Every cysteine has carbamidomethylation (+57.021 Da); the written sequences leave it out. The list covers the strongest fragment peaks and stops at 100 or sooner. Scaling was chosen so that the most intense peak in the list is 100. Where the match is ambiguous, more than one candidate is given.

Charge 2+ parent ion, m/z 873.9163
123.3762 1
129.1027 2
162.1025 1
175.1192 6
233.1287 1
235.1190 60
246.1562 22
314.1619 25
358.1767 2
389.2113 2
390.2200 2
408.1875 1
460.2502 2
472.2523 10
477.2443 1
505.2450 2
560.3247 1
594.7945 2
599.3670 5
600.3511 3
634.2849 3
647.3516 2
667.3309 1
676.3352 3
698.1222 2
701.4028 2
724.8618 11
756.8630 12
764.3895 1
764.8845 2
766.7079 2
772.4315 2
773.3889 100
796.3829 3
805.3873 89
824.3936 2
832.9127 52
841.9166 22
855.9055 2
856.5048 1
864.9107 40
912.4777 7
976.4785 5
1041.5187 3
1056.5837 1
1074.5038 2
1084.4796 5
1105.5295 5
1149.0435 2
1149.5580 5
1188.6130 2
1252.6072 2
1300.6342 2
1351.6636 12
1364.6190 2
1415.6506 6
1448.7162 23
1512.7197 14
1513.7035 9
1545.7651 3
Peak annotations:
175.1192: y(1)
235.1190: b(2)
246.1562: y(2)
314.1619: b(3)-18
358.1767: y(3)-17
472.2523: y(4)
505.2450: int(PPYF)
600.3511: y(5)
634.2849: int(PPYFE)
701.4028: y(6)
724.8618: y(13)-64^2
756.8630: y(13)^2
772.4315: y(7)
773.3889: y(14)-64^2
796.3829: y(14)-18^2
805.3873: y(14)^2
841.9166: parent-64^2
864.9107: parent-18^2
976.4785: y(9)
1105.5295: y(10)
1252.6072: y(11)
1351.6636: y(12)-64
1415.6506: y(12)
1448.7162: y(13)-64
1512.7197: y(13)
1545.7651: y(14)-64
Plausible peptides:
1. HPPYFEGM[+15.9949]ATKPEAR (prob. 0.99)
Modified residues: oxidation on M8; Matched intensity: 78%; Taxon: Frankia alni; Measured neutral mass: 1745.818 Da; Order taken from the database: G7-M8, P12-E13

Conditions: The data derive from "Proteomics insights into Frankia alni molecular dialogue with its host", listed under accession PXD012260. The sample analysed here came from Frankia alni ACN14a. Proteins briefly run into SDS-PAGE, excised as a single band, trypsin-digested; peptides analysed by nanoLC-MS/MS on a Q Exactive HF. Sample details: strain: ACN14a. The proteins had been digested by trypsin.